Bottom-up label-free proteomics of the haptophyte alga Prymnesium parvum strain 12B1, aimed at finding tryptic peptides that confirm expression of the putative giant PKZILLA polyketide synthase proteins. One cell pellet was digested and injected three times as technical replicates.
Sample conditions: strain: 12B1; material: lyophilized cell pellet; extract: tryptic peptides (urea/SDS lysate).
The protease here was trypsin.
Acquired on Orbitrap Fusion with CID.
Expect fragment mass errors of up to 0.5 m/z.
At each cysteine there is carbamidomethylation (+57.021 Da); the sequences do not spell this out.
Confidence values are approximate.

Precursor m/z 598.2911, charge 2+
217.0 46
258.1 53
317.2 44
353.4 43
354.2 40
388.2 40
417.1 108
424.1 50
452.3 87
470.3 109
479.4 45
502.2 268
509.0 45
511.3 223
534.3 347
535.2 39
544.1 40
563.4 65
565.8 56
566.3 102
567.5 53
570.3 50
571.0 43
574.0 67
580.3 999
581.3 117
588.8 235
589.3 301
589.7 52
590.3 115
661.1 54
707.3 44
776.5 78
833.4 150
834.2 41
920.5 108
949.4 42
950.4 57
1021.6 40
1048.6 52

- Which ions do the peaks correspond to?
  317.2 (y3 +AVK); 388.2 (y4 +A); 776.5 (y8); 833.4 (y9 +G); 417.1 (y9++); 920.5 (y10 +S); 1021.6 (y11 +T); 511.3 (y11++); 707.3 (b8); 950.4 (b11 +TAA); 502.2 (y11-H2O++); 258.1 (b3-H2O); 589.3 (precursor-H2O++)

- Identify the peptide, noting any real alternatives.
  1. SSTSGDATTAAVK (0.99)